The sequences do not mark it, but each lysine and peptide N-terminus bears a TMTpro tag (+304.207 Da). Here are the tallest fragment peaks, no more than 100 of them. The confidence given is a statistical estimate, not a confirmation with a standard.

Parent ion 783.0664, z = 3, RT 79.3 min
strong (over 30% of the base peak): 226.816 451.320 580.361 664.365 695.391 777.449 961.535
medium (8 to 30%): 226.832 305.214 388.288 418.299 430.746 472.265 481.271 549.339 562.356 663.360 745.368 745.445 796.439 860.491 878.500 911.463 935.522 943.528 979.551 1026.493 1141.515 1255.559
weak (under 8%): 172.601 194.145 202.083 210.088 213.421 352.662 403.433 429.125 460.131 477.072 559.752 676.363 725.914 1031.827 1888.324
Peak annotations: 451.320 = y1 +K, 580.361 = y2 +E, 695.391 = y3 +D, 796.439 = y4 +T, 911.463 = y5 +D, 1026.493 = y6 +D, 1141.515 = y7 +D, 1255.559 = y8 +N, 418.299 = b1 +L, 549.339 = b2 +M, 664.365 = b3 +D, 777.449 = b4 +L, 878.500 = b5 +T, 979.551 = b6 +T, 562.356 = y2-H2O, 860.491 = b5-H2O, 961.535 = b6-H2O, 460.131 = int. NDDD, 305.214 = intact tag
Peptide call: LMDLTTLNDDDTDEK, probability 0.99
Calculated monoisotopic mass: 2346.1758 Da | Precursor error: +0.7 ppm | Explained intensity: 64% | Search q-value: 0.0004 | Observed mass: 2346.177 Da

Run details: The peptides come from proteins digested with trypsin. Source instrument: Orbitrap Fusion Lumos.